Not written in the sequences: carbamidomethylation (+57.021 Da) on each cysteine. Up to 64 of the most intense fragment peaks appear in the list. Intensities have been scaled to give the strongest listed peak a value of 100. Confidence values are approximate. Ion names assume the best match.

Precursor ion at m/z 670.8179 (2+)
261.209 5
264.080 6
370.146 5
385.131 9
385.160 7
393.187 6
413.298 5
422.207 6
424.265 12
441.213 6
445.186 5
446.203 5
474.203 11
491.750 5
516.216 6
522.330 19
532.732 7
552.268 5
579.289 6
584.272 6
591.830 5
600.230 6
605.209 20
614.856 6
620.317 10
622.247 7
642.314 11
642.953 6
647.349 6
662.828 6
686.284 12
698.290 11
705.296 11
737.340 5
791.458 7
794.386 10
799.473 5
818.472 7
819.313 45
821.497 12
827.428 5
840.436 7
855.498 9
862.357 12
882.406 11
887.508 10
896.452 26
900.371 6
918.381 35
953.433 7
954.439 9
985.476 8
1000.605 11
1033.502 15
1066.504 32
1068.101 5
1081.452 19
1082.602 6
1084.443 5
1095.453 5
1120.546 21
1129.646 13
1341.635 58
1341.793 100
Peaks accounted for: 385.13 [int(SHC)], 445.19 [b4], 474.20 [int(CVDV)], 522.33 [y4], 552.27 [y9-NH3++], 605.21 [b5], 620.32 [y5-NH3], 642.31 [y10++], 686.28 [b6-H2O], 819.31 [b7], 896.45 [y7], 900.37 [b8-H2O], 918.38 [b8], 1033.50 [y8], 1081.45 [b9], 1120.55 [y9]
Candidate peptides:
1. GYSHCVDVYIK | firm
Formula: C60H89N15O18S | Calculated mass: 1339.6231 Da | Mass error: -1.4 ppm | Backbone bonds with an ion: 8 of 10 | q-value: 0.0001 | Protein match: Exocyst complex component 5 (EXOC5, O00471) | Protein's organism: Homo sapiens | Neutral mass: 1339.621 Da

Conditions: Derived from Homo sapiens. Protease for the digest: trypsin. Instrument of acquisition: timsTOF Pro. Processing: isotope clusters collapsed and converted to charge 1; other peaks left as measured.